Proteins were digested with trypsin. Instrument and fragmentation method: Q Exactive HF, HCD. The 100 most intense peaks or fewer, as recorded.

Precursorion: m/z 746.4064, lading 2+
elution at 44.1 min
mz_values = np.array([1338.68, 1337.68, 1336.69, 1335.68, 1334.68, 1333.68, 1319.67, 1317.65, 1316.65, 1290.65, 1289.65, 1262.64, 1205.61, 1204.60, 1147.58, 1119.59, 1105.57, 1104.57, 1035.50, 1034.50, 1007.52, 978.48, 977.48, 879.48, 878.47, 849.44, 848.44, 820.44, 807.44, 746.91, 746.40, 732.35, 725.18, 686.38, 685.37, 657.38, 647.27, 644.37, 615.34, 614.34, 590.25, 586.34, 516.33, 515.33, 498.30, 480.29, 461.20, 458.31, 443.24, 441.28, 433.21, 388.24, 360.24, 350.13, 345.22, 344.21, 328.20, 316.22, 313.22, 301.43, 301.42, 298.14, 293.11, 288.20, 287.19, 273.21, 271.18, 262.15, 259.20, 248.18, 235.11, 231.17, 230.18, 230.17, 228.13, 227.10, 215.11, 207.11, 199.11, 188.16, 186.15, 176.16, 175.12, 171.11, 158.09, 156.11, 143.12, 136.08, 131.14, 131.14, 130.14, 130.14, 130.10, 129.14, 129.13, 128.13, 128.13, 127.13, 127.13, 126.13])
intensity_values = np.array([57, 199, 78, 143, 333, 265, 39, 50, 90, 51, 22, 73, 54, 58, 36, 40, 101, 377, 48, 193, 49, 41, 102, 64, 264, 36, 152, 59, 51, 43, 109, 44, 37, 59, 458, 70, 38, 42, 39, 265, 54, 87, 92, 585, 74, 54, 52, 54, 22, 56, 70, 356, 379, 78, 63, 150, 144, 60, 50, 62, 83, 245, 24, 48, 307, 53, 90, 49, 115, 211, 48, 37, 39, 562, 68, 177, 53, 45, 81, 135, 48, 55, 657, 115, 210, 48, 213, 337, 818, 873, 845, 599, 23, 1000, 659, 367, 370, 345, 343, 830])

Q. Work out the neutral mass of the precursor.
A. 1490.798 Da; that is (m/z − 1.00728) times 2.

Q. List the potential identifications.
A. (+229.16)-GTPEAYEGLGIR
How sure: 99%
Not ruled out: nothing close

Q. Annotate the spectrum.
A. reporter = 126.13; reporter = 127.13; reporter = 127.13; reporter = 128.13; reporter = 128.13; reporter = 129.13; reporter = 129.14; reporter = 130.14; reporter = 130.14; reporter = 131.14; reporter = 131.14; immonium Y = 136.08; internal GL-CO = 143.12; y1-NH3 = 158.09; internal GL = 171.11; y1 = 175.12; internal TP = 199.11; internal AY-CO = 207.11; internal PE = 227.10; internal GLG = 228.13; tag ion = 230.17; tag ion 13C = 231.17; internal AY = 235.11; a1 = 259.20; y2-NH3 = 271.18; b1 = 287.19; y2 = 288.20; internal YE = 293.11; internal PEA = 298.14; y3-NH3 = 328.20; y3 = 345.22; internal YEG = 350.13; a2 = 360.24; b2 = 388.24; y4-NH3 = 441.28; y4 = 458.31; internal PEAY = 461.20; y5-NH3 = 498.30; y5 = 515.33; y5 13C = 516.33; a4 = 586.34; internal PEAYE = 590.25; b4 = 614.34; b4 13C = 615.34; y6 = 644.37; internal PEAYEG = 647.27; a5 = 657.38; b5 = 685.37; b5 13C = 686.38; precursor 2+ = 746.40; precursor 2+ 13C = 746.91; y7 = 807.44; a6 = 820.44; b6 = 848.44; b6 13C = 849.44; y8 = 878.47; y8 13C = 879.48; b7 = 977.48; b7 13C = 978.48; y9 = 1007.52; b8 = 1034.50; b8 13C = 1035.50; y10 = 1104.57; y10 13C = 1105.57; a9 = 1119.59; b9 = 1147.58; b10 = 1204.60; b10 13C = 1205.61

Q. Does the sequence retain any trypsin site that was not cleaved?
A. No missed sites.

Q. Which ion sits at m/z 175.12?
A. Ion y1 is the peak at m/z 175.12: the last residue (R), charge 1+.

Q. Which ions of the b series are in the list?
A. b1, b2, b4, b5, b6, b7, b8, b9 and b10.